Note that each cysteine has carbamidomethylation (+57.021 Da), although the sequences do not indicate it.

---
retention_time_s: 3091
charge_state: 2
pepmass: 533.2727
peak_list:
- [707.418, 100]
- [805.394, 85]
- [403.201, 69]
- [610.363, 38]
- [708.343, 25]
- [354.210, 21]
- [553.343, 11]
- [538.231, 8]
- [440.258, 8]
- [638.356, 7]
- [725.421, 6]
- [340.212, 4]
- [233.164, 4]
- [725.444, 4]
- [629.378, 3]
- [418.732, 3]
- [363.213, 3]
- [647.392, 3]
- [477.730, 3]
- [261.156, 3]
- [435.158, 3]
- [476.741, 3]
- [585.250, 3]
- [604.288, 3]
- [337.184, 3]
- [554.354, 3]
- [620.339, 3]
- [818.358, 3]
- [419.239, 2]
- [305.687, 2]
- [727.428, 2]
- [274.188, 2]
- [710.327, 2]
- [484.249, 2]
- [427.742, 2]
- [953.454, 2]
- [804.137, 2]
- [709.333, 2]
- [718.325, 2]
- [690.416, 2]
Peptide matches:
- IFPGLS[+79.9663]PVR (confident)
Error: -10.4 ppm; Intensity explained: 84%; Backbone bonds with an ion: 5 of 8; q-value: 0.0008; Taxon: Homo sapiens; Observed mass: 1064.531 Da
Peak annotations: 274.188 -> y2; 538.231 -> y4; 708.343 -> y6; 805.394 -> y7; 403.201 -> y7^2; 476.741 -> y8^2; 261.156 -> b2; 354.210 -> y3-17; 440.258 -> y4-98; 553.343 -> y5-98; 610.363 -> y6-98; 305.687 -> y6-98^2; 707.418 -> y7-98; 427.742 -> y8-98^2; 233.164 -> a2

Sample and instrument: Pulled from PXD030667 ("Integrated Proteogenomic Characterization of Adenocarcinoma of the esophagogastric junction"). Organism: Homo sapiens. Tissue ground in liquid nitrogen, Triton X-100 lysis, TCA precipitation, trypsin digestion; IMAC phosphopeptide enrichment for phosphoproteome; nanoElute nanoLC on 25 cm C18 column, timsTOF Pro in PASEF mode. Enzyme: trypsin.